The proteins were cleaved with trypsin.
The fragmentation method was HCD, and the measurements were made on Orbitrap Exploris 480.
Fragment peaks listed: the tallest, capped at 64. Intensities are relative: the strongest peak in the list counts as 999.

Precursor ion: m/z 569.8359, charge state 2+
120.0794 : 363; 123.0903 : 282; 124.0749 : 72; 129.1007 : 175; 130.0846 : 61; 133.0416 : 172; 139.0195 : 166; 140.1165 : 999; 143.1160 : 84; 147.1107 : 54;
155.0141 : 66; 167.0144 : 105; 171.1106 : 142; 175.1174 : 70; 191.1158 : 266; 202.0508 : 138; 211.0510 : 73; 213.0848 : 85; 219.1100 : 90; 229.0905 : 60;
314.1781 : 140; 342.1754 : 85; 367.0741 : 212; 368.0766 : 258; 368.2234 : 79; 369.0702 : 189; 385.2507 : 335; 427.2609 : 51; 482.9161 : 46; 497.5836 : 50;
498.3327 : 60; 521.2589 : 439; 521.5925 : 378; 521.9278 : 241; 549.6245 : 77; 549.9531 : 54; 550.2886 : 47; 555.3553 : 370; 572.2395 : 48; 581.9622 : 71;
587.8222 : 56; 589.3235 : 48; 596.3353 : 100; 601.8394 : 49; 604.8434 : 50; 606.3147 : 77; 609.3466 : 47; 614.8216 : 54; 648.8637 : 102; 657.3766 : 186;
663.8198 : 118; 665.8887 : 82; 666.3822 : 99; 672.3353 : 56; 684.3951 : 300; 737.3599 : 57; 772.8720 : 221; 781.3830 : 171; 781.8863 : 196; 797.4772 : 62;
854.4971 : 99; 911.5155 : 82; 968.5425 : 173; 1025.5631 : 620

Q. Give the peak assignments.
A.
175.1174 y(1) +R
385.2507 y(3) +PL
498.3327 y(4) +I
555.3553 y(5) +G
684.3951 y(6) +E
797.4772 y(7) +L
854.4971 y(8) +G
911.5155 y(9) +G
968.5425 y(10) +G
1025.5631 y(11) +G
171.1106 b(2) +IG
342.1754 b(5) +GGG
368.2234 y(3)-NH3
666.3822 y(6)-H2O
143.1160 a(2)
314.1781 a(5)
229.0905 internal GGGG

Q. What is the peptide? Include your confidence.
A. IGGGGLEGIPLR (90%)

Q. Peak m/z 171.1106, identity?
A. Peak m/z 171.1106 -> b(2): the first 2 residues (IG), charge 1+.